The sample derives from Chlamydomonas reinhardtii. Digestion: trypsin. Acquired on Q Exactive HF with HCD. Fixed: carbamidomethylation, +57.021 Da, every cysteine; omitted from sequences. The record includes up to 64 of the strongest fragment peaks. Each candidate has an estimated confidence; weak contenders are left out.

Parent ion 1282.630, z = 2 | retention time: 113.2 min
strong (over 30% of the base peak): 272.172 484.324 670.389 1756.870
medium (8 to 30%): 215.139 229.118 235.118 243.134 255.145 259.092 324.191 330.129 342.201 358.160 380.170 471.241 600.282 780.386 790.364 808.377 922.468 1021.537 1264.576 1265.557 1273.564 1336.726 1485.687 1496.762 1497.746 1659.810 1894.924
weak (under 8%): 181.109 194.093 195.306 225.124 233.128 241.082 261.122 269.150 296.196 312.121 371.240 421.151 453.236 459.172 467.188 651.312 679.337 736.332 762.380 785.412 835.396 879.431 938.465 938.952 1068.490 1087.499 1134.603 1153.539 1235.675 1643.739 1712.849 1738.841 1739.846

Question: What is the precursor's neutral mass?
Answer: 2563.245 Da, from (m/z − 1.00728) × 2.

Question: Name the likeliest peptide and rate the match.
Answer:
- ELVEEAHPYCTTIVHDADLVPR: 0.99

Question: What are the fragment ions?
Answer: 215.139 -> a2; 225.124 -> b2-H2O; 229.118 -> int. VE; 233.128 -> int. PY-CO; 235.118 -> int. HP; 241.082 -> int. EE-H2O; 243.134 -> b2; 255.145 -> y2-NH3; 259.092 -> int. EE; 261.122 -> int. PY; 272.172 -> y2; 312.121 -> int. EEA-H2O; 324.191 -> b3-H2O; 330.129 -> int. EEA; 342.201 -> b3; 358.160 -> int. VEE; 371.240 -> y3; 421.151 -> int. PYC; 453.236 -> b4-H2O; 467.188 -> int. EEAH; 471.241 -> b4; 484.324 -> y4; 600.282 -> b5; 670.389 -> y6; 736.332 -> int. PYCTTI; 780.386 -> a7; 785.412 -> y7; 790.364 -> b7-H2O; 808.377 -> b7; 922.468 -> y8; 938.465 -> y16-H2O++; 938.952 -> y16-NH3++; 1021.537 -> y9; 1068.490 -> b9; 1235.675 -> y11; 1336.726 -> y12; 1496.762 -> y13; 1659.810 -> y14; 1738.841 -> y15-H2O; 1739.846 -> y15-NH3; 1756.870 -> y15